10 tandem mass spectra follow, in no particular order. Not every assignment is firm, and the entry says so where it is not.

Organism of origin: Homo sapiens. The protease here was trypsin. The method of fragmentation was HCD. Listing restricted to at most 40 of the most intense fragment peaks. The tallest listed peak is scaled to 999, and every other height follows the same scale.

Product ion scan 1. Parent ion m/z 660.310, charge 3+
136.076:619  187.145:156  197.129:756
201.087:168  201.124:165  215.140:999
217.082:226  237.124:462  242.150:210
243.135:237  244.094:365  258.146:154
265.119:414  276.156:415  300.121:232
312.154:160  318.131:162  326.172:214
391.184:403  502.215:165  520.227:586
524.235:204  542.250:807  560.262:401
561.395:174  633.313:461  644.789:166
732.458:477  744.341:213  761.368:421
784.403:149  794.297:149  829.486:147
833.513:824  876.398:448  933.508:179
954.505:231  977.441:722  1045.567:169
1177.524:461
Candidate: ELTDTLQAETDQLEDEK picked at isotope +1, probability 0.85 / ELTDTLQ[Deamidated]AETDQLEDEK, probability 0.05
A deamidated peptide is hard to tell from a heavier isotope of the unmodified one.
Modifications: none
Molecular formula: C81H132N20O37
Source protein: Protein c-Fos (FOS, P01100)
Protein positions: 160-176
Marked peaks under the best match: internal-AE (201.087); a2 (215.140); internal-TD (217.082); internal-LQ (242.150); b2 (243.135); internal-DQ (244.094); y2-H2O (258.146); y2 (276.156); internal-TDT-H2O (300.121); internal-TDT (318.131); b3-H2O (326.172); y3 (391.184); y4-H2O (502.215); y4 (520.227); b5-H2O (542.250); b5 (560.262); y5 (633.313); y11-NH3 2+ (644.789); y6-NH3 (744.341); y6 (761.368); y7 (876.398); y8 (977.441); y10 (1177.524)

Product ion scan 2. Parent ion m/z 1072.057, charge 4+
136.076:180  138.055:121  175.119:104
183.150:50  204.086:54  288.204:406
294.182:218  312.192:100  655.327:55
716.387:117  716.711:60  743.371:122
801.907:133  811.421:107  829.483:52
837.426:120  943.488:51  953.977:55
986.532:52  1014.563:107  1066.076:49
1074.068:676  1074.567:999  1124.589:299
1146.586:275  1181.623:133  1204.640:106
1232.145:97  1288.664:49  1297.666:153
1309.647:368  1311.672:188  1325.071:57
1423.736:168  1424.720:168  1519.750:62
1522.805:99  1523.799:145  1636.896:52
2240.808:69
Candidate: RPVLETTYGEYPLTAMTLTPGGNSVIVGNTHGQLAEIDLR picked at isotope +1, probability 0.60 / RPVLETTYGEYPLTAMTLTPGGNSVIVGN[Deamidated]THGQLAEIDLR, probability 0.20 / RPVLETTYGEYPLTAMTLTPGGN[Deamidated]SVIVGNTHGQLAEIDLR, probability 0.10
Source protein: WD repeat-containing protein 74 (WDR74, Q6RFH5)
Protein positions: 218-257
Marked peaks under the best match: immonium Y (136.076); y1 (175.119); y2 (288.204); internal-PLT-H2O (294.182); internal-PLT (312.192); b11 2+ (655.327); b14-H2O 2+ (801.907); y7 (829.483); b15-H2O 2+ (837.426); b8-NH3 (943.488); b17-NH3 2+ (953.977); y9 (1014.563); y21 2+ (1074.068); y21 2+ isotope (1074.567); y22 2+ (1124.589); b10 (1146.586); y25-NH3 2+ (1288.664); b11 (1309.647); y13 (1423.736); y14 (1522.805); y14 isotope (1523.799)

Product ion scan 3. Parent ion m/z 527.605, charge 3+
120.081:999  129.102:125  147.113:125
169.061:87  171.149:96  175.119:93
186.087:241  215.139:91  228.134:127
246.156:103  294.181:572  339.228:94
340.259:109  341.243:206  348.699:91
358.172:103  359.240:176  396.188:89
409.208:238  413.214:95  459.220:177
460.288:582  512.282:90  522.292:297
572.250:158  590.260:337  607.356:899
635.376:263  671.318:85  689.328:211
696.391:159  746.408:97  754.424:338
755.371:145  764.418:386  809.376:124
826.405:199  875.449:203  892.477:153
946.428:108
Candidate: ANINVEN[Deamidated]AFFTLAR, probability 0.60 / ANINVENAFFTLAR picked at isotope +1, probability 0.30
Source protein: Ras-related protein Rab-8A (RAB8A, P61006)
Protein positions: 154-167
Marked peaks under the best match: immonium F (120.081); b2-NH3 (169.061); y1 (175.119); b2 (186.087); internal-TL (215.139); internal-NI (228.134); y2 (246.156); y3 (359.240); b4-NH3 (396.188); b4 (413.214); y4 (460.288); b5 (512.282); y5 (607.356); y6 (754.424); b8-H2O (809.376)

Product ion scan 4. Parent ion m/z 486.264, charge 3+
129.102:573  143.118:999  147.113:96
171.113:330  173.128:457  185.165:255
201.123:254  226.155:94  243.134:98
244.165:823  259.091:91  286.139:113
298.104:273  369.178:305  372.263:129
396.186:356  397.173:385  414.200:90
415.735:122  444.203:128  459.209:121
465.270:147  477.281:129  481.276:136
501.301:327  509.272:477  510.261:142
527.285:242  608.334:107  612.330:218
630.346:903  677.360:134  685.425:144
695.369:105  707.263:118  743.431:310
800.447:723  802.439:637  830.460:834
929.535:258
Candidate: QGEVIVSIEEKPK picked at isotope +1, probability 0.90
Modifications: none
Molecular formula: C64H110N16O22
Source protein: Nuclear autoantigenic sperm protein (NASP, P49321)
Protein positions: 263-275
Marked peaks: y1-H2O (129.102); y1 (147.113); internal-SI-CO (173.128); internal-SI (201.123); y2-H2O (226.155); internal-IE (243.134); y2 (244.165); internal-EE (259.091); internal-GEV (286.139); b3-NH3 (298.104); y3 (372.263); b4-H2O (396.186); b4-NH3 (397.173); b4 (414.200); y7 2+ (415.735); internal-SIEE (459.209); y8 2+ (465.270); y4 (501.301); b5-H2O (509.272); b5-NH3 (510.261); b5 (527.285); b6-H2O (608.334); y5-H2O (612.330); y5 (630.346); b7-H2O (695.369); y6 (743.431); y7 (830.460); y8 (929.535)

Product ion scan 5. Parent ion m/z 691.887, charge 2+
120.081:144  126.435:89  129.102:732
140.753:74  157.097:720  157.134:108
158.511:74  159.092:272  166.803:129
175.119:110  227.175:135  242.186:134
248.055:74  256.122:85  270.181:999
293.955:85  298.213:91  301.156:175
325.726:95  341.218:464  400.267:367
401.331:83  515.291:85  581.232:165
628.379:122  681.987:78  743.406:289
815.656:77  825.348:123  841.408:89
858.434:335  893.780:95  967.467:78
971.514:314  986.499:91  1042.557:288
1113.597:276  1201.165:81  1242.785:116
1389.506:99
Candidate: [Carbamyl]-LLAAIDDIDRPK, probability 0.98
Modifications: carbamylation on the N-terminus
Molecular formula: C60H103N17O20
Source protein: Syndetin (VPS50, Q96JG6)
Protein positions: 952-963
Marked peaks: a1 (129.102); b1 (157.097); a2 (242.186); b2 (270.181); b3 (341.218); y3 (400.267); y4 (515.291); y5 (628.379); y6 (743.406); y7-NH3 (841.408); y7 (858.434); y8 (971.514); y9 (1042.557); y10 (1113.597)

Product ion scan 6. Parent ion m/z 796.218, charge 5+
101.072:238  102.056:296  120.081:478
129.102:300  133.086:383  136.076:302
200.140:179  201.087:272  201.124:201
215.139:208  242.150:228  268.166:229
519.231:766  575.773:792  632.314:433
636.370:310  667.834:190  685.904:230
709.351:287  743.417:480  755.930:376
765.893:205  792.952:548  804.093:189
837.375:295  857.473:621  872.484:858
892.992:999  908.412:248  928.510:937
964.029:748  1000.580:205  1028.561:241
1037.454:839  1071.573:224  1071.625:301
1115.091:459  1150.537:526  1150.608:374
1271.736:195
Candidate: QVHDEEVAELLATLQASSQAAAEVDVTVAKPDLTSALR picked at isotope +1, probability 0.90
Modifications: none
Molecular formula: C170H283N47O62
Source protein: Alpha-internexin (INA, Q16352)
Protein positions: 229-266
Marked peaks: a1 (101.072); immonium E (102.056); a2 (200.140); internal-AE (201.087); internal-VT (201.124); internal-TL (215.139); internal-LQ (242.150); b9 2+ (519.231); b10 2+ (575.773); b11 2+ (632.314); y12 2+ (636.370); b12 2+ (667.834); y13 2+ (685.904); b13-H2O 2+ (709.351); y14 2+ (743.417); b14-H2O 2+ (765.893); y15 2+ (792.952); b7 (837.375); y16 2+ (857.473); y8 (872.484); y17 2+ (892.992); b8 (908.412); y18 2+ (928.510); y19 2+ (964.029); y9 (1000.580); b9 (1037.454); y21 2+ (1071.573); y10 (1071.625); y22 2+ (1115.091); b10 (1150.537); y23 2+ (1150.608); y12 (1271.736)

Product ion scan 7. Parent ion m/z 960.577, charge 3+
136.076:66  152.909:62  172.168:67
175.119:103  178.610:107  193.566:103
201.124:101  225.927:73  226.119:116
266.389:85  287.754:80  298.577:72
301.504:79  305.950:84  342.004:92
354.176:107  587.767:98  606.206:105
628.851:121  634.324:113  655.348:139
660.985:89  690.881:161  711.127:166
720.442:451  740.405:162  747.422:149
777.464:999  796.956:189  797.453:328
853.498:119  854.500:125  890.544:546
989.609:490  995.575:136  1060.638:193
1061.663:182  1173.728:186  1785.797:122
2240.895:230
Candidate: VIRPPNYAGPLMLGLLLAVIGGLVYLR picked at isotope +1, probability 0.90
Modifications: none
Molecular formula: C137H228N34O31S
Source protein: Dolichyl-diphosphooligosaccharide--protein glycosyltransferase subunit MAGT1 (MAGT1, Q9H0U3)
Protein positions: 180-206
Marked peaks: immonium Y (136.076); y1 (175.119); internal-AGP (226.119); b12 2+ (655.348); y6 (720.442); b14 2+ (740.405); y7 (777.464); b15 2+ (796.956); b15 2+ isotope (797.453); b16 2+ (853.498); y8 (890.544); y9 (989.609); y10 (1060.638); y11 (1173.728)

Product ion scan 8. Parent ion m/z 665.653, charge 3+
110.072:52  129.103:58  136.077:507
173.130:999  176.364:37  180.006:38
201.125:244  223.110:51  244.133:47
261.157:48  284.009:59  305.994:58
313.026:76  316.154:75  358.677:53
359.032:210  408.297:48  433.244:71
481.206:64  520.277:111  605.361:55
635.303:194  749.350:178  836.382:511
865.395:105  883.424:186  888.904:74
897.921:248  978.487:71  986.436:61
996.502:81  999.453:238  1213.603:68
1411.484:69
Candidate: SLDVEHTTLYSNN[Deamidated]STANK, probability 0.95
Modifications: deamidation on N13
Molecular formula: C83H131N23O34
Source protein: KAT8 regulatory NSL complex subunit 1 (KANSL1, Q7Z3B3)
Protein positions: 214-231
Marked peaks: immonium H (110.072); y1-H2O (129.103); immonium Y (136.077); a2 (173.130); b2 (201.125); y2-NH3 (244.133); y2 (261.157); b3 (316.154); y4 (433.244); internal-DVEH (481.206); y5 (520.277); y6 (635.303); y7 (749.350); y8 (836.382); b8 (883.424); y16-H2O 2+ (888.904); y16 2+ (897.921); b9-H2O (978.487); b9 (996.502); y9 (999.453)

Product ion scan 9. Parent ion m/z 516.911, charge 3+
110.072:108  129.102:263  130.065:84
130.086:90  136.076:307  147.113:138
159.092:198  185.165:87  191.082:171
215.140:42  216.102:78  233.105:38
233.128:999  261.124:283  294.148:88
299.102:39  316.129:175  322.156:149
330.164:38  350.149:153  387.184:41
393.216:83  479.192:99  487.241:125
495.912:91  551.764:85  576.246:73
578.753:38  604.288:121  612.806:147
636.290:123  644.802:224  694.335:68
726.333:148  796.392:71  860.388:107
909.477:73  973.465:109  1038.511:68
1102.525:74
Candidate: PYWELSNHEVM[Oxidation]K, probability 0.99
Modifications: oxidation on M11
Molecular formula: C70H101N17O21S
Source protein: Ephrin type-A receptor 2 (EPHA2, P29317)
Protein positions: 817-828
Marked peaks: immonium H (110.072); y1-H2O (129.102); y1-NH3 (130.086); immonium Y (136.076); y1 (147.113); immonium W (159.092); a2 (233.128); b2 (261.124); y2 (294.148); internal-WE (316.129); internal-YW-CO (322.156); y5 2+ (330.164); internal-YW (350.149); y6 2+ (387.184); y3 (393.216); internal-YWE (479.192); y8 2+ (487.241); y9 2+ (551.764); b4 (576.246); b9 2+ (578.753); y10-CH4SO 2+ (612.806); y10-NH3 2+ (636.290); y10 2+ (644.802); y11-CH4SO 2+ (694.335); y11 2+ (726.333); y7-CH4SO (796.392); y7 (860.388); y8-CH4SO (909.477); y8 (973.465); y9 (1102.525)

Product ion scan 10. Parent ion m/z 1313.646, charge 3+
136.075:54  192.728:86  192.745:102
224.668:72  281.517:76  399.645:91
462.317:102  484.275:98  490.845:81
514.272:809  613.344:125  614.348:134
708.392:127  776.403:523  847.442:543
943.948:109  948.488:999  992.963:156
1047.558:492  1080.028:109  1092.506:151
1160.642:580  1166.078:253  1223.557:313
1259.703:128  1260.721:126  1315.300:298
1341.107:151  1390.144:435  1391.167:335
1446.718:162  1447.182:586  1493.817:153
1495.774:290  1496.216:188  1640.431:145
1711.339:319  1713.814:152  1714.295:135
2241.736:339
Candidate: VSYGIGDEEHDQEGRVIVAEFDSFVLVTAYVPNAGR, probability 0.90
Modifications: none
Molecular formula: C175H264N46O58
Source protein: DNA repair nuclease/redox regulator APEX1 (APEX1, P27695)
Protein positions: 142-177
Marked peaks: immonium Y (136.075); y5 (514.272); y6 (613.344); y7 (776.403); y8 (847.442); y9 (948.488); y10 (1047.558); b20 2+ (1092.506); y11 (1160.642); b22 2+ (1223.557); y12 (1259.703); b25 2+ (1390.144); y14 (1493.817); b27 2+ (1496.216)